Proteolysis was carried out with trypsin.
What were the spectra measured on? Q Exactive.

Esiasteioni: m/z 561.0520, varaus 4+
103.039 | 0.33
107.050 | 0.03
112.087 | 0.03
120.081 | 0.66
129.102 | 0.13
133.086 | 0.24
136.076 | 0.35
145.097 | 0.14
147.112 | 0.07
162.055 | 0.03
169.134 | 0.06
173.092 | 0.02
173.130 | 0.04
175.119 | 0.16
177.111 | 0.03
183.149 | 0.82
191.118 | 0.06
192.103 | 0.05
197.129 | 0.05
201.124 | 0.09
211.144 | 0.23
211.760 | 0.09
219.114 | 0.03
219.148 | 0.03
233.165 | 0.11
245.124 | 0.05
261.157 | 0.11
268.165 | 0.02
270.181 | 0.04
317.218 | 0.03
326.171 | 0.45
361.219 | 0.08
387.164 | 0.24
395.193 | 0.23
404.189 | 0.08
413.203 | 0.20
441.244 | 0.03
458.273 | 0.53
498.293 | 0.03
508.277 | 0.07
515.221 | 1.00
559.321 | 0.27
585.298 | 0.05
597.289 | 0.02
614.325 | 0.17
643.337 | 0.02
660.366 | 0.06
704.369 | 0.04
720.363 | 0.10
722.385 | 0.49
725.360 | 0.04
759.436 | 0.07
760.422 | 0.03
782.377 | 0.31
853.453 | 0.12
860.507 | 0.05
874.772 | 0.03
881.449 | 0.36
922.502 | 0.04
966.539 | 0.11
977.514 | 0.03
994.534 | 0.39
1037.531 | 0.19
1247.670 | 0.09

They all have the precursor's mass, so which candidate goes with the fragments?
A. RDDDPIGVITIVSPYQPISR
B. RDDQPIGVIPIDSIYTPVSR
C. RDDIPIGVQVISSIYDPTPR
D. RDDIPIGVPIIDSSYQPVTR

B, RDDQPIGVIPIDSIYTPVSR. b and y ions that find a matching peak: 2 for A, 14 for B, 6 for C and 3 for D.

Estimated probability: 0.99
What each peak is: 112.087 [immonium R-NH3]; 136.076 [immonium Y]; 169.134 [int(PV-CO)]; 173.130 [int(SI-CO)]; 175.119 [y1]; 183.149 [int(PI-CO)]; 197.129 [int(PV)]; 201.124 [int(SI)]; 211.144 [int(PI)]; 245.124 [y2-NH3]; 268.165 [int(PIG)]; 270.181 [int(IGV)]; 326.171 [int(PID)]; 361.219 [y3]; 387.164 [b3]; 413.203 [int(PIDS)]; 441.244 [y4-NH3]; 458.273 [y4]; 515.221 [b4]; 559.321 [y5]; 704.369 [y6-H2O]; 722.385 [y6]; 725.360 [b6]; 782.377 [b7]; 853.453 [a8]; 881.449 [b8]; 922.502 [y8]; 966.539 [a9]; 977.514 [b9-NH3]; 994.534 [b9]; 1037.531 [y9]; 1247.670 [y11]